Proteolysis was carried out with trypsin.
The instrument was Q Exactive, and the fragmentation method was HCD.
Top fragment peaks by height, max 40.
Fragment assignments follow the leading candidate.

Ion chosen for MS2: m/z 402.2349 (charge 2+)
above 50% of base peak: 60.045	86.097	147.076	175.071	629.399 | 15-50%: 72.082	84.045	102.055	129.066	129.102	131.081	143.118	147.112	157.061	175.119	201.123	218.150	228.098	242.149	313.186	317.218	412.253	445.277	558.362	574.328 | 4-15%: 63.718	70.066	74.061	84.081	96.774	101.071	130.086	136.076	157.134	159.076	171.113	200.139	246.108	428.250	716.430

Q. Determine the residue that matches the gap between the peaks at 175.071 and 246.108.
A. The separation is 71.037, consistent with alanine (A) at residue mass 71.037.

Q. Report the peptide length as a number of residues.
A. Length: 8 residues.

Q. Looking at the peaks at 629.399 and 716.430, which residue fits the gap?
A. Gap of 87.031 observed, consistent with residue mass 87.032 for serine (S).

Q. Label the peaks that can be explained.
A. 147.112 y1 +K, 218.150 y2 +A, 317.218 y3 +V, 445.277 y4 +Q, 558.362 y5 +I, 629.399 y6 +A, 716.430 y7 +S, 175.071 b2 +SS, 246.108 b3 +A, 129.102 y1-H2O, 130.086 y1-NH3, 200.139 y2-H2O, 201.123 y2-NH3, 428.250 y4-NH3, 157.061 b2-H2O, 228.098 b3-H2O, 60.045 a1, 147.076 a2, 131.081 SA-CO internal, 143.118 VA-CO internal, 159.076 SA internal, 171.113 VA internal, 242.149 IQ internal, 313.186 AIQ internal, 412.253 AIQV internal, 72.082 imm V, 84.045 imm Q-NH3, 84.081 imm K-NH3, 86.097 imm L/I, 101.071 imm Q

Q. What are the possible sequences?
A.
1. SSAIQVAK | almost certain

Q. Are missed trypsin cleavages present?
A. It has none.

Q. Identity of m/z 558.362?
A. Assignment for m/z 558.362: y5, i.e. the last 5 residues (IQVAK), charge 1+.

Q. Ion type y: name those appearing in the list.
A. y1, y2, y3, y4, y5, y6 and y7.